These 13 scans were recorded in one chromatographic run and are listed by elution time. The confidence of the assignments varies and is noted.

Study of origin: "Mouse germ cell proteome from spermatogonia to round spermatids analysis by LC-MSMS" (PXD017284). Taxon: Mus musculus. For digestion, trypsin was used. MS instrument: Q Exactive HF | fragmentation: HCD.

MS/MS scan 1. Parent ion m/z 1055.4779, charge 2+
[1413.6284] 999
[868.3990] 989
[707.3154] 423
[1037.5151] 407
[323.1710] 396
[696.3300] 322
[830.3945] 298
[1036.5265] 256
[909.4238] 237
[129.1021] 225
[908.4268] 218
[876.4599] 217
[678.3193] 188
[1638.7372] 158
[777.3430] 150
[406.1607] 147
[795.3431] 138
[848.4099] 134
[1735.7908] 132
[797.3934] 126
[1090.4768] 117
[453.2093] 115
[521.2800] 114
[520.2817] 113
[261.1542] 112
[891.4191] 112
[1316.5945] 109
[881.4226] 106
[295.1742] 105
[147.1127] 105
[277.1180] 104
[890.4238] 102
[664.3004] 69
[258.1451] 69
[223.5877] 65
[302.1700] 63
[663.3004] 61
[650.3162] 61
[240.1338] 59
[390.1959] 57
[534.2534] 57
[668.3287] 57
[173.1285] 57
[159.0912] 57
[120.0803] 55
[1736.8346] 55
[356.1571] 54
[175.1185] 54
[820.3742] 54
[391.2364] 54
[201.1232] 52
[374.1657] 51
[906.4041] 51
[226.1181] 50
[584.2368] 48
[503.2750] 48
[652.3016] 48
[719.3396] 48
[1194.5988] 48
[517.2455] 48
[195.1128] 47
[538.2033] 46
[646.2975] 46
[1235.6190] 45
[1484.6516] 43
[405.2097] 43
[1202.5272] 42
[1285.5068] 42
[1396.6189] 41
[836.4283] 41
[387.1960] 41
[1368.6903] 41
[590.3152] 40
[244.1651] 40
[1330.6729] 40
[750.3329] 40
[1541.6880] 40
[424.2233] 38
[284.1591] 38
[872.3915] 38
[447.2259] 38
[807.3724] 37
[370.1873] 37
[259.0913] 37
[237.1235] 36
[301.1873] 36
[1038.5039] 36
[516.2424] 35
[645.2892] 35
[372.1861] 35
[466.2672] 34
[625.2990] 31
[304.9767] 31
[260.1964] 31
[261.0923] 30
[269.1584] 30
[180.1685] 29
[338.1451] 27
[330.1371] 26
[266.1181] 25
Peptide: GSGATPPGAPPEMEPSSGNSGPK at M+1 (confidence 99%)
Calculated mass: 2107.9480 Da; From protein: Mitogen-activated protein kinase-binding protein 1 (Mapkbp1, Q6NS57)
Identified fragments:
| m/z | ion |
|---|---|
| 129.10 | y1-H2O |
| 147.11 | y1 |
| 195.11 | int. PP |
| 226.12 | int. PGA |
| 244.17 | y2 |
| 284.16 | y3-NH3 |
| 301.19 | y3 |
| 323.17 | int. PPGA |
| 356.16 | b5-H2O |
| 374.17 | b5 |
| 453.21 | b6-H2O |
| 584.24 | int. PPEME |
| 625.30 | b8 |
| 678.32 | b9-H2O |
| 696.33 | b9 |
| 707.32 | y14++ |
| 830.39 | y9 |
| 868.40 | y18++ |
| 890.42 | b11 |
| 891.42 | b11 isotope |
| 1090.48 | y11 |
| 1316.59 | y13 |
| 1396.62 | y14-NH3 |
| 1413.63 | y14 |
| 1484.65 | y15 |
| 1541.69 | y16 |
| 1638.74 | y17 |
| 1735.79 | y18 |

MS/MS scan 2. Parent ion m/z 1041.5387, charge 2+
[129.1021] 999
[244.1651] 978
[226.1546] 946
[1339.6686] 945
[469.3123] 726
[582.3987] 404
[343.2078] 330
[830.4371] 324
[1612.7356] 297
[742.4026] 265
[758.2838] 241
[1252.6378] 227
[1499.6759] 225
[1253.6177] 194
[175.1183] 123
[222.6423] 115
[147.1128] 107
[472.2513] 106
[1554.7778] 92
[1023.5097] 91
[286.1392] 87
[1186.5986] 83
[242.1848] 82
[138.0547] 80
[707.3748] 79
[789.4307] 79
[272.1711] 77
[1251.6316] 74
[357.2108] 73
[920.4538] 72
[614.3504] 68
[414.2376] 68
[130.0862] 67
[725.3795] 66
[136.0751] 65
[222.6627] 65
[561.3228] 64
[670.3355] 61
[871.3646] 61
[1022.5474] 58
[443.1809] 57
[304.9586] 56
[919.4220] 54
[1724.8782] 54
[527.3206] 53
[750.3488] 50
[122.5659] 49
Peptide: LKN(+0.98)GLSQPSEEEADIPKPK at M+1 (confidence 90%)
Calculated mass: 2080.0688 Da; From protein: Nucleolar RNA helicase 2 (Ddx21, Q9JIK5)
Identified fragments:
| m/z | ion |
|---|---|
| 129.10 | y1-H2O |
| 130.09 | y1-NH3 |
| 147.11 | y1 |
| 226.15 | y2-H2O |
| 242.18 | b2 |
| 244.17 | y2 |
| 286.14 | int. N(+0.98)GL |
| 357.21 | b3 |
| 414.24 | b4 |
| 469.31 | y4 |
| 527.32 | b5 |
| 582.40 | y5 |
| 614.35 | b6 |
| 670.34 | y12++ |
| 725.38 | b7-NH3 |
| 742.40 | b7 |
| 750.35 | b14++ |
| 920.45 | y17++ |
| 1339.67 | y12 |
| 1499.68 | b14 |
| 1554.78 | y14 |
| 1724.88 | y16 |

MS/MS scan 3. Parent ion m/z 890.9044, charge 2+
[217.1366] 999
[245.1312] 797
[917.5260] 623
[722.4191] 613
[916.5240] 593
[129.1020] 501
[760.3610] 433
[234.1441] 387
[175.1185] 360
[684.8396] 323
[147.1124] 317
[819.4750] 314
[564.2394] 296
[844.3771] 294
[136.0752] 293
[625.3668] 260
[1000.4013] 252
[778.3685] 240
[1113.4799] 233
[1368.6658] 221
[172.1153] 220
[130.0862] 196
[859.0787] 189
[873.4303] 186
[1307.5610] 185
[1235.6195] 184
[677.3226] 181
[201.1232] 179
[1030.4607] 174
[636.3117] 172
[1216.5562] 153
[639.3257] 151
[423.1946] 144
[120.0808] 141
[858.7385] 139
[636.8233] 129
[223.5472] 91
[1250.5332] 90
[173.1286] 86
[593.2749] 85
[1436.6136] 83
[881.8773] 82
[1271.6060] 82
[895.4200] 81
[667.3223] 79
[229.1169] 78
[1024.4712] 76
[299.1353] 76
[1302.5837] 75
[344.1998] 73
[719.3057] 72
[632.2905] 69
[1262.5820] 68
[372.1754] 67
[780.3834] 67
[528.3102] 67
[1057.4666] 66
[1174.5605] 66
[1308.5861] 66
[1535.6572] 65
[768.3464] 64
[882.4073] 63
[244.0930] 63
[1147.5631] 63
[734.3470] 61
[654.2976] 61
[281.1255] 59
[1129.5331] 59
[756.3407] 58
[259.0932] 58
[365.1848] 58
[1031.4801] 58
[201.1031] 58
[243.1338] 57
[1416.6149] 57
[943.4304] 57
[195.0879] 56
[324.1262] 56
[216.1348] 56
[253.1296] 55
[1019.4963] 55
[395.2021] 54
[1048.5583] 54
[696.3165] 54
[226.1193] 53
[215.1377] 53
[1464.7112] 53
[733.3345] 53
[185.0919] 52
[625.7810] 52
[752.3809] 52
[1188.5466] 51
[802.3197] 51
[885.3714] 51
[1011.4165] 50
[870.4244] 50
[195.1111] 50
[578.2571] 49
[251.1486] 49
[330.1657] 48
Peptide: MIVEGHLDEYNNMSK at M+1 (confidence 99%)
Calculated mass: 1778.7968 Da
Identified fragments:
| m/z | ion |
|---|---|
| 129.10 | y1-H2O |
| 130.09 | y1-NH3 |
| 136.08 | imm. Y |
| 147.11 | y1 |
| 216.13 | y2-H2O |
| 217.14 | a2 |
| 234.14 | y2 |
| 245.13 | b2 |
| 344.20 | b3 |
| 365.18 | y3 |
| 423.19 | int. VEGH |
| 593.27 | y5 |
| 625.78 | y10++ |
| 639.33 | a6 |
| 654.30 | y11++ |
| 667.32 | b6 |
| 756.34 | y6 |
| 768.35 | y13++ |
| 881.88 | prec-NH3++ |
| 885.37 | y7 |
| 895.42 | b8 |
| 1000.40 | y8 |
| 1024.47 | b9 |
| 1113.48 | y9 |
| 1250.53 | y10 |
| 1307.56 | y11 |
| 1436.61 | y12 |
| 1535.66 | y13 |

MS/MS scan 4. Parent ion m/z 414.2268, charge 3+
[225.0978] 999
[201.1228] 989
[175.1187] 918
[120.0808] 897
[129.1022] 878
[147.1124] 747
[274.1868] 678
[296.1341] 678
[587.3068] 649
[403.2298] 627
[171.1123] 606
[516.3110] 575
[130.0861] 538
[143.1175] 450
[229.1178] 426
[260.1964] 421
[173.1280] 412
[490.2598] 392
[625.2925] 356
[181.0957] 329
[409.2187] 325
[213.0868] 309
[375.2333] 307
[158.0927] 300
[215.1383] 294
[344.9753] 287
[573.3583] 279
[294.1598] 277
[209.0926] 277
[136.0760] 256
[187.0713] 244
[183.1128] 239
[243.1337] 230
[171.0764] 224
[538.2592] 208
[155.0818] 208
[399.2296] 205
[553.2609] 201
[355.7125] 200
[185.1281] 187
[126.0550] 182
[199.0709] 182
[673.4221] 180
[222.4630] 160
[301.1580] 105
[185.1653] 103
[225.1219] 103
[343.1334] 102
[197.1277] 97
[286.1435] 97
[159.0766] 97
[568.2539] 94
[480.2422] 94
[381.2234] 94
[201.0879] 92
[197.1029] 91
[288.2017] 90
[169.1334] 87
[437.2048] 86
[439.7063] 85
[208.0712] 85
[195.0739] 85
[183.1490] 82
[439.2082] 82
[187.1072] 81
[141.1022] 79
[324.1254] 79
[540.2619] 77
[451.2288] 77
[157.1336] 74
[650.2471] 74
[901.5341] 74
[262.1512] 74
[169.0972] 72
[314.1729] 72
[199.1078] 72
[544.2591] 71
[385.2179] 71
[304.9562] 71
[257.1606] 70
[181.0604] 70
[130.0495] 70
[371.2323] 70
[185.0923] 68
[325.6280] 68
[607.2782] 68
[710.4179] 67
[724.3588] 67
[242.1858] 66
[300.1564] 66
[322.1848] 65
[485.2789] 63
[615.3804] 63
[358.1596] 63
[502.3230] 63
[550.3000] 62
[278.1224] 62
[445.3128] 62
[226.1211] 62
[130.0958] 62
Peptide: SHAITDVLEVR at M+1 (confidence 99%)
Calculated mass: 1238.6619 Da
Identified fragments:
| m/z | ion |
|---|---|
| 158.09 | y1-NH3 |
| 175.12 | y1 |
| 197.10 | a2 |
| 225.10 | b2 |
| 257.16 | y2-NH3 |
| 274.19 | y2 |
| 278.12 | b3-H2O |
| 296.13 | b3 |
| 322.18 | int. HAI |
| 381.22 | a4 |
| 385.22 | y3-H2O |
| 403.23 | y3 |
| 409.22 | b4 |
| 516.31 | y4 |
| 607.28 | b6-H2O |
| 615.38 | y5 |
| 625.29 | b6 |
| 724.36 | b7 |

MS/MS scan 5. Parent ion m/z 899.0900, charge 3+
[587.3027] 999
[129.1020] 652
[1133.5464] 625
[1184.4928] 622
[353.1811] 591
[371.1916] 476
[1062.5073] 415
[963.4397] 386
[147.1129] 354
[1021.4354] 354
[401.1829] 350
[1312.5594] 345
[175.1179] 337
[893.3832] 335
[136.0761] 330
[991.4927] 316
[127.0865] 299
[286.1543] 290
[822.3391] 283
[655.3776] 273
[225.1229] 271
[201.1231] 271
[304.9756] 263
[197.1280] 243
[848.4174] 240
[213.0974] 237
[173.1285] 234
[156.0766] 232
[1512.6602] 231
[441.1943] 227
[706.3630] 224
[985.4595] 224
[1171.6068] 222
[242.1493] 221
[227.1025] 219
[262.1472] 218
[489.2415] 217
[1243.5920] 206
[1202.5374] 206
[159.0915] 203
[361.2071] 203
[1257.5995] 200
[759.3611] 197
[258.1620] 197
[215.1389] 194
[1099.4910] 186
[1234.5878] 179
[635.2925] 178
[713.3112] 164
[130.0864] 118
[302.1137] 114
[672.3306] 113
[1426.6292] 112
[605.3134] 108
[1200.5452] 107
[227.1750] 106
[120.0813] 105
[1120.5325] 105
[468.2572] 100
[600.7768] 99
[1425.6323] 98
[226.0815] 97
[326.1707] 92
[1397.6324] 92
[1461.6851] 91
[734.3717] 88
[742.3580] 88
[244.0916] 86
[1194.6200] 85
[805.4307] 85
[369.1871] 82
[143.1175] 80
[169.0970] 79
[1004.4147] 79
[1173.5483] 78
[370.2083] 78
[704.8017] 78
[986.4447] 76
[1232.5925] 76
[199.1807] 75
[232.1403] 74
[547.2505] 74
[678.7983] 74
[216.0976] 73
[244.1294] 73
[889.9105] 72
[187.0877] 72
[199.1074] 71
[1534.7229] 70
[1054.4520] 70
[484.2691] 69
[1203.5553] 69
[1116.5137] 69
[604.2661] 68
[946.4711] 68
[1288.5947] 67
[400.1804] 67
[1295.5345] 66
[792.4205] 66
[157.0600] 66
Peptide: ISAEDRSPENTSSSVAVDNFPEVDK at M+2 (confidence 99%)
Calculated mass: 2692.2464 Da; From protein: Coiled-coil domain-containing protein 186 (Ccdc186, Q8C9S4)
Identified fragments:
| m/z | ion |
|---|---|
| 120.08 | imm. F |
| 129.10 | y1-H2O |
| 130.09 | y1-NH3 |
| 147.11 | y1 |
| 173.13 | a2 |
| 201.12 | b2 |
| 244.13 | y2-H2O |
| 326.17 | int. PEV |
| 361.21 | y3 |
| 400.18 | int. AVDN |
| 441.19 | int. PEVD |
| 587.30 | y5 |
| 600.78 | b11++ |
| 635.29 | b12-H2O++ |
| 672.33 | b6 |
| 678.80 | b13-H2O++ |
| 734.37 | y6 |
| 759.36 | b7 |
| 848.42 | y7 |
| 963.44 | y8 |
| 985.46 | b9 |
| 1062.51 | y9 |
| 1099.49 | b10 |
| 1116.51 | y10-NH3 |
| 1133.55 | y10 |
| 1200.55 | b11 |
| 1202.54 | y22-H2O++ |

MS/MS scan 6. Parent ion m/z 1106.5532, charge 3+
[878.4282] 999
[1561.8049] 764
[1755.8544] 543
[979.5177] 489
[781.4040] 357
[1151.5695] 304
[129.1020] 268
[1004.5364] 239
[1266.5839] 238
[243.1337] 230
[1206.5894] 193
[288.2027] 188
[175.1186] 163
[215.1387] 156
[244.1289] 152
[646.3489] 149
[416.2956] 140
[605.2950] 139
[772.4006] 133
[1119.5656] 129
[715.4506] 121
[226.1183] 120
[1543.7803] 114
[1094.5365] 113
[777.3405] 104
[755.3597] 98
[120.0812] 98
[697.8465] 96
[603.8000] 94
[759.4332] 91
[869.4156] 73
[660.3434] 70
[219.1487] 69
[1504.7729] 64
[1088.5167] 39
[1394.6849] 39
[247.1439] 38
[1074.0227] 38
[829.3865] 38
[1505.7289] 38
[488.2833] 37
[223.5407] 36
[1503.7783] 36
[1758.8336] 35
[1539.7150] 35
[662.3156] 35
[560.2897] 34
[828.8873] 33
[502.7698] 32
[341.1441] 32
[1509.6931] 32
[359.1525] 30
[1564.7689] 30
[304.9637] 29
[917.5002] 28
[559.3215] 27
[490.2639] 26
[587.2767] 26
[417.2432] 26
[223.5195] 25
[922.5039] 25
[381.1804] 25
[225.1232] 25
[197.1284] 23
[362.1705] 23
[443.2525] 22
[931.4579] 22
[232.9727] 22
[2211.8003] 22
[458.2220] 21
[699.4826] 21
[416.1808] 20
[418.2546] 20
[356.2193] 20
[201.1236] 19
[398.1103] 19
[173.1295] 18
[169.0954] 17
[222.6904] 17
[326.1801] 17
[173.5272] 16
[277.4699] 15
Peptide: unassigned

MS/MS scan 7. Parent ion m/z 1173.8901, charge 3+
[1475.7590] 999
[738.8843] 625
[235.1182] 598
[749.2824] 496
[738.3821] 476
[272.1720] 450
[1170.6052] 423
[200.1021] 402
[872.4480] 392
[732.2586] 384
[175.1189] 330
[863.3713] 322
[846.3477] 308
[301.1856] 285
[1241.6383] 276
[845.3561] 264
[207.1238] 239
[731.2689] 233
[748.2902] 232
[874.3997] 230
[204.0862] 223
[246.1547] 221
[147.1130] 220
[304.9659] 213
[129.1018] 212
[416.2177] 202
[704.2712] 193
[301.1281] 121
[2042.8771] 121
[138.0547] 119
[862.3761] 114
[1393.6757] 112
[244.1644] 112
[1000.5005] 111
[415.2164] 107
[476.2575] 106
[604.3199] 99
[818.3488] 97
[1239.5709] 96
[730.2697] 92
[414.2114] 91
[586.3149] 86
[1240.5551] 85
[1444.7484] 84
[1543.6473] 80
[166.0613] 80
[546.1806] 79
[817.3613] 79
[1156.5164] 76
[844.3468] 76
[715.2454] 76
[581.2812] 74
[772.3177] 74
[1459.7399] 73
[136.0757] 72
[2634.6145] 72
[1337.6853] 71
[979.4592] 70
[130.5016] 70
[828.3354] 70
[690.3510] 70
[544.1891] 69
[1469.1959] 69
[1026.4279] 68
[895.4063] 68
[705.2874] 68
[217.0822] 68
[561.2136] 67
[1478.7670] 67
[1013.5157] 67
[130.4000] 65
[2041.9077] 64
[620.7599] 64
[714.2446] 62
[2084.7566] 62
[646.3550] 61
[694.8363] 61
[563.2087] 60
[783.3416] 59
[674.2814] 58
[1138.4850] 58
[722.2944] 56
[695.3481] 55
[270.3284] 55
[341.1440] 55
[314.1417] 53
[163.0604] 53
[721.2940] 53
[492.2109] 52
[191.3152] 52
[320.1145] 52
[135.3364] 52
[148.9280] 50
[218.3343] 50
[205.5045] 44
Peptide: AQFPHGQETQDSTDLSEAVPHAGLQPELSAEAR at M+3 (confidence 50%); else AQFPHGQETQ(+0.98)DSTDLSEAVPHAGLQPELSAEAR at M+2 (confidence 35%); else anything else (confidence 15%)
From protein: Protein tyrosine phosphatase domain-containing protein 1 (Ptpdc1, Q6NZK8)
Identified fragments under the best match:
| m/z | ion |
|---|---|
| 175.12 | y1 |
| 200.10 | b2 |
| 246.15 | y2 |
| 476.26 | int. PHAGL |
| 581.28 | b5 |
| 604.32 | int. PHAGLQ |
| 646.36 | y6 |
| 738.38 | y14++ |
| 738.88 | y14++ isotope |
| 863.37 | b16-NH3++ |
| 872.45 | y8 |
| 895.41 | b8 |
| 1000.50 | y9 |
| 1170.61 | y11 |
| 1241.64 | y12 |
| 1475.76 | y14 |
| 2041.91 | b19 |

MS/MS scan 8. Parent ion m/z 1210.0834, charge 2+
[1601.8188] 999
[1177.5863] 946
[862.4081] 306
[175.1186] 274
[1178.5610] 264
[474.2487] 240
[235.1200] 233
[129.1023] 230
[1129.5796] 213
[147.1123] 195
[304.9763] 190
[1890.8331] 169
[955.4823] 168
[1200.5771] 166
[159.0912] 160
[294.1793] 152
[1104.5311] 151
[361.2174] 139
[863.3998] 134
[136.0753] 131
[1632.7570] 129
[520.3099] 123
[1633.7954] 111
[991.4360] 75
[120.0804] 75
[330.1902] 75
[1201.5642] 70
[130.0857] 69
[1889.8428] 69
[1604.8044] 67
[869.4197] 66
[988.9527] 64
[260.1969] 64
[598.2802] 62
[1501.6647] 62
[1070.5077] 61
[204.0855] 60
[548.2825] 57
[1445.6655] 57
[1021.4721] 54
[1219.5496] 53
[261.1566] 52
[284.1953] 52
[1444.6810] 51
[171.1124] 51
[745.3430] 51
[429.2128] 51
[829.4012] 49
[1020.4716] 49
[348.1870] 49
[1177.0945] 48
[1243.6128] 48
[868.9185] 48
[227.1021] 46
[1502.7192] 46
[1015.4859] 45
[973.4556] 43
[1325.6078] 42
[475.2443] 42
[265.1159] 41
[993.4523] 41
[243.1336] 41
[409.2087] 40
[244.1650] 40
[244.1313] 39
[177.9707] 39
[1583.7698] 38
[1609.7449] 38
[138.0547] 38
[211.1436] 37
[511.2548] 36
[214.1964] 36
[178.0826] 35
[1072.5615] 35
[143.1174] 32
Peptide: HPLQSEEQEVGIDPLFSYSNK at M+2 (confidence 90%)
Calculated mass: 2416.1547 Da
Identified fragments:
| m/z | ion |
|---|---|
| 120.08 | imm. F |
| 129.10 | y1-H2O |
| 130.09 | y1-NH3 |
| 136.08 | imm. Y |
| 147.11 | y1 |
| 235.12 | b2 |
| 244.13 | y2-NH3 |
| 261.16 | y2 |
| 330.19 | b3-H2O |
| 348.19 | y3 |
| 511.25 | y4 |
| 598.28 | y5 |
| 745.34 | y6 |
| 955.48 | y8 |
| 1070.51 | y9 |
| 1200.58 | prec-NH3++ |
| 1444.68 | b13-H2O |
| 1445.67 | b13-NH3 |

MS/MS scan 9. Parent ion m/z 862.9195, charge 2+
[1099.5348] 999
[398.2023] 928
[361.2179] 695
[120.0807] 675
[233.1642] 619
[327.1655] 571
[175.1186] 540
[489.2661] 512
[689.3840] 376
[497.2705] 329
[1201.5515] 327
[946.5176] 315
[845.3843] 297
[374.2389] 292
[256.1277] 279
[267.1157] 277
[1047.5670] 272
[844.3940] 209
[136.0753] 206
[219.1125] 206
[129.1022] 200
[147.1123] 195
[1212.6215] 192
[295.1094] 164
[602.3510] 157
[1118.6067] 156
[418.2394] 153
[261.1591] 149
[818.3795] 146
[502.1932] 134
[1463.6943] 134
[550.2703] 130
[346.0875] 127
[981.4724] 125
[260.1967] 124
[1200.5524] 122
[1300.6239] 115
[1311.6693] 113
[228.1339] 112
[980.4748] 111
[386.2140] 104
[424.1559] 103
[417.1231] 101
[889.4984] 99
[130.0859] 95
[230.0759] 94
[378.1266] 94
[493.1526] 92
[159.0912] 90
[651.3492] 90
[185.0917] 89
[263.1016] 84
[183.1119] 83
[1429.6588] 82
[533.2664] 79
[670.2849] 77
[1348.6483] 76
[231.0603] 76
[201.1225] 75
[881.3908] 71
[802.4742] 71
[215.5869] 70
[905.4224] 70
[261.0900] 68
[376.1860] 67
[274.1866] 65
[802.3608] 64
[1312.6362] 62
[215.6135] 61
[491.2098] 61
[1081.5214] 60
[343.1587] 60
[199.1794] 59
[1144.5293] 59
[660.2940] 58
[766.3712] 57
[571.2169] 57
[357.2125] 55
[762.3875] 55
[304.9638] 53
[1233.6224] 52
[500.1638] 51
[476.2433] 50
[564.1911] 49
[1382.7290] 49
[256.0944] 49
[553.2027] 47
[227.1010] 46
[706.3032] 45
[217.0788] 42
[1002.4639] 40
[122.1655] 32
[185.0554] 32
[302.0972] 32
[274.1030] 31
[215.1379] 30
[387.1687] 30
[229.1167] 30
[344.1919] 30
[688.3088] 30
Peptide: KSASM(+15.99)EEKESLLNN(+0.98)K (confidence 35%); else KSASM(+15.99)EEKESLLN(+0.98)NK (confidence 5%); else anything else (confidence 60%)
Identified fragments under the best match:
| m/z | ion |
|---|---|
| 129.10 | y1-H2O |
| 130.09 | y1-NH3 |
| 147.11 | y1 |
| 376.19 | y3 |
| 489.27 | y4 |
| 602.35 | y5 |
| 689.38 | y6 |
| 946.52 | y8 |
| 1463.69 | b13 |

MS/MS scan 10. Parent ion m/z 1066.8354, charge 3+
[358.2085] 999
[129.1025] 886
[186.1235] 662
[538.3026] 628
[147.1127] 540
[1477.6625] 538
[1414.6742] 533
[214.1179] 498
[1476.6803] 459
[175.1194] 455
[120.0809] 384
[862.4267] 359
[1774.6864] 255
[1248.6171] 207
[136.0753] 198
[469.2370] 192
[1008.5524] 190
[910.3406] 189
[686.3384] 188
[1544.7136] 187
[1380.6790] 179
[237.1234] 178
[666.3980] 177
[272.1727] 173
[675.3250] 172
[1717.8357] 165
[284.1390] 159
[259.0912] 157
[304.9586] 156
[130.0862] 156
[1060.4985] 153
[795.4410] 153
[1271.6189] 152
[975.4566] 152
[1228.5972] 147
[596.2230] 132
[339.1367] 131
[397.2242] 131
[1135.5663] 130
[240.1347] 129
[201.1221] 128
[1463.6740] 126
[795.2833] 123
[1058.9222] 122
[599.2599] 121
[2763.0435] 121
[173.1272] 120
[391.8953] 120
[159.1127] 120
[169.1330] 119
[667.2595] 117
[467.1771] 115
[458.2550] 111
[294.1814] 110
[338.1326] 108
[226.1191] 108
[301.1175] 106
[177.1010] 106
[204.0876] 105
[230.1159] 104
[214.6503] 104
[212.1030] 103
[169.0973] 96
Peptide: QPEEEAEN(+0.98)TKTPWLYDQEGGVEKPFFK at M+1 (confidence 60%); else QPEEEAENTKTPWLYDQEGGVEKPFFK at M+2 (confidence 20%); else Q(+0.98)PEEEAENTKTPWLYDQEGGVEKPFFK at M+1 (confidence 10%)
From protein: Pericentriolar material 1 protein (Pcm1, Q9R0L6)
Identified fragments under the best match:
| m/z | ion |
|---|---|
| 120.08 | imm. F |
| 129.10 | y1-H2O |
| 130.09 | y1-NH3 |
| 136.08 | imm. Y |
| 147.11 | y1 |
| 214.12 | int. GGV |
| 226.12 | b2 |
| 294.18 | y2 |
| 338.13 | b3-NH3 |
| 397.22 | int. PWL |
| 467.18 | b4-NH3 |
| 538.30 | y4 |
| 596.22 | b5-NH3 |
| 666.40 | y5 |
| 667.26 | b6-NH3 |
| 795.44 | y6 |
| 910.34 | b8-H2O |
| 1008.55 | y9 |
| 1060.50 | prec-H2O+++ |
| 1248.62 | y11-NH3 |
| 1380.68 | y12 |

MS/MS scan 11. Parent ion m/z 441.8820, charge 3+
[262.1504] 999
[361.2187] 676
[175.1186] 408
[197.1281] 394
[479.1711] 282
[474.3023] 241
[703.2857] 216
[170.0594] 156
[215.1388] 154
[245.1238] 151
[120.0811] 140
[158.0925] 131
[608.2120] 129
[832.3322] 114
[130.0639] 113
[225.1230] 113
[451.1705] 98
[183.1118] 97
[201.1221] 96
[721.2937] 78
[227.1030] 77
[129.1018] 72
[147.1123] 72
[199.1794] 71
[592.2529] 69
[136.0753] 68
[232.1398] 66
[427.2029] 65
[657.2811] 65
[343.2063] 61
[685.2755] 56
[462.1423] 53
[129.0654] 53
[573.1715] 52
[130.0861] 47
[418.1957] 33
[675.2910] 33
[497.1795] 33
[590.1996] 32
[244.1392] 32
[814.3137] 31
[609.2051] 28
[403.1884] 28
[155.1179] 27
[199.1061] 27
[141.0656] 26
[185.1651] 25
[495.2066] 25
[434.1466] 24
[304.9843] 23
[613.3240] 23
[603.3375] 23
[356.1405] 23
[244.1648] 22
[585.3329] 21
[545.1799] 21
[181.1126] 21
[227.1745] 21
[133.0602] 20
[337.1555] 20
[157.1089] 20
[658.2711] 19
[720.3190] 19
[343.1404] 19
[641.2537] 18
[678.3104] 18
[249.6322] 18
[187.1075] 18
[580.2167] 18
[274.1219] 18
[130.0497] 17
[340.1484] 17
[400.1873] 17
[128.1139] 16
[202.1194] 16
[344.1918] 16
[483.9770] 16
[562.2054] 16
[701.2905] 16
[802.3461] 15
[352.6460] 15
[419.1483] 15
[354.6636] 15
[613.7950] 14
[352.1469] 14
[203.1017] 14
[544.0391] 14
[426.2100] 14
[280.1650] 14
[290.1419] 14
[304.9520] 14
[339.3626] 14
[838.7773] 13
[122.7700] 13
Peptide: ELDLPEELVSR and an aluminium ion in place of three protons (+23.958 Da), position not fixed by the fragments (confidence 90%)
From protein: GMP synthase [glutamine-hydrolyzing] (Gmps, Q3THK7)
Identified fragments:
| m/z | ion |
|---|---|
| 157.11 | y1-H2O |
| 158.09 | y1-NH3 |
| 175.12 | y1 |
| 181.11 | y3++ |
| 187.11 | int. VS |
| 199.11 | int. PE-CO |
| 215.14 | a2 |
| 225.12 | b2-H2O |
| 227.10 | int. PE |
| 244.14 | y2-H2O |
| 245.12 | y2-NH3 |
| 262.15 | y2 |
| 343.21 | y3-H2O |
| 344.19 | y3-NH3 |
| 361.22 | y3 |
| 474.30 | y4 |
| 479.17 | int. D(+23.96)LPE |
| 495.21 | b4 |
| 585.33 | y5-H2O |
| 592.25 | b5 |
| 603.34 | y5 |
| 703.29 | b6-H2O |
| 721.29 | b6 |
| 832.33 | b7-H2O |

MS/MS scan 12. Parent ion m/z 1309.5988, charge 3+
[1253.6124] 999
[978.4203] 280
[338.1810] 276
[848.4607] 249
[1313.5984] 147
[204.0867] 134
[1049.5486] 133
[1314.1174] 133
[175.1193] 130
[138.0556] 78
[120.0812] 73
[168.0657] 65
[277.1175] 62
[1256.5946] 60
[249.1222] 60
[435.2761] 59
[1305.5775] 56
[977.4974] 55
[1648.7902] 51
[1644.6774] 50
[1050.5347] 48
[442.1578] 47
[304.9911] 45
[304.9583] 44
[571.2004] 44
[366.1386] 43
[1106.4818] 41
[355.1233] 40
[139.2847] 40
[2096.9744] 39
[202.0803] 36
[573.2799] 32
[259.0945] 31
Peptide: EENSEISVN(+0.98)AGGIPEQIQSLSVHDSQAQPNANEDYR (confidence 50%); else EENSEISVNAGGIPEQIQSLSVHDSQAQPNANEDYR at M+1 (confidence 30%); else anything else (confidence 20%)
Identified fragments under the best match:
| m/z | ion |
|---|---|
| 175.12 | y1 |
| 259.09 | b2 |
| 338.18 | y2 |
| 355.12 | b3-H2O |
| 442.16 | b4-H2O |
| 571.20 | b5-H2O |
| 978.42 | y8 |
| 1106.48 | y9 |
| 1256.59 | y22-NH3++ |
| 1305.58 | y11 |
| 1313.60 | y23++ |
| 1644.68 | y14 |
| 2096.97 | b20 |

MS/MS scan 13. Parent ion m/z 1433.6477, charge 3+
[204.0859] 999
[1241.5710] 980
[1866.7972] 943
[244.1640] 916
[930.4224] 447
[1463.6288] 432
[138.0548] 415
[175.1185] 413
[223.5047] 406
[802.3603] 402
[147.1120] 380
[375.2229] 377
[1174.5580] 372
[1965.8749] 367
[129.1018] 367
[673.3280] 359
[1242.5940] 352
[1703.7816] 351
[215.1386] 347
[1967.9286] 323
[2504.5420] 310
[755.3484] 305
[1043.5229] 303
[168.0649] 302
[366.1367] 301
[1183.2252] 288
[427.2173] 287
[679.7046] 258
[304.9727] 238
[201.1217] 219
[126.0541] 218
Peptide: LESGPSPSLESLN(+0.98)GFAQEC(+57.02)SLQVSTSQSSDMLQEYHEPK at M+1 (confidence 80%); else anything else (confidence 20%)
Identified fragments:
| m/z | ion |
|---|---|
| 129.10 | y1-H2O |
| 147.11 | y1 |
| 201.12 | int. SL |
| 215.14 | a2 |
| 244.16 | y2 |
| 427.22 | int. PSLE |
| 673.33 | y5 |
| 755.35 | b8 |
| 802.36 | y6 |
| 930.42 | y7 |
| 1043.52 | y8 |
| 1174.56 | y9 |
| 1463.63 | y12 |
| 1866.80 | y16 |
| 1965.87 | y17 |